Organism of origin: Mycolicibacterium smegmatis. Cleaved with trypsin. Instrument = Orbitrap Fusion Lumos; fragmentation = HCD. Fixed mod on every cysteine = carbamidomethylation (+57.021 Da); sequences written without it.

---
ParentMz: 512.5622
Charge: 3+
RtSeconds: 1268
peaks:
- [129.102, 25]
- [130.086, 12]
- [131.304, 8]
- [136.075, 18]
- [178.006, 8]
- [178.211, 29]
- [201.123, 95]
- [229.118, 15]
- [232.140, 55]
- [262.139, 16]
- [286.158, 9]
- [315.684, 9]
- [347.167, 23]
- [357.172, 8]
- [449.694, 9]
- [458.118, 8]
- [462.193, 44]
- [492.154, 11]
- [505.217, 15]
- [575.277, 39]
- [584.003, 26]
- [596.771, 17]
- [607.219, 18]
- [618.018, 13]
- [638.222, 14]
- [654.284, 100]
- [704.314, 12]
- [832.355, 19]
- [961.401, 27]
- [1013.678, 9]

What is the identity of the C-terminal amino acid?
R, that is, arginine.

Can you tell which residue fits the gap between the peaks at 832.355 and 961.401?
The gap is 129.046, which matches glutamate (E), residue mass 129.043.

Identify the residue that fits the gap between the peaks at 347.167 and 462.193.
Observed 115.026, residue mass 115.027, matched to aspartate (D).

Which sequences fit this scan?
  DIDRTCAELDDGR, probability 99%

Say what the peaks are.
232.140	y2 +GR
347.167	y3 +D
462.193	y4 +D
575.277	y5 +L
704.314	y6 +E
596.771	y10++
654.284	y11++ +D
229.118	b2 +DI
832.355	b7
961.401	b8 +E
201.123	a2

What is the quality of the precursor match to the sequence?
theoretical_mz=512.5633; error=-2.2 ppm.

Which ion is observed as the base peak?
m/z 654.284 corresponds to y11++, i.e. the last 11 residues (DRTCAELDDGR), charge 2+.

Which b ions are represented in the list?
b2, b7 and b8.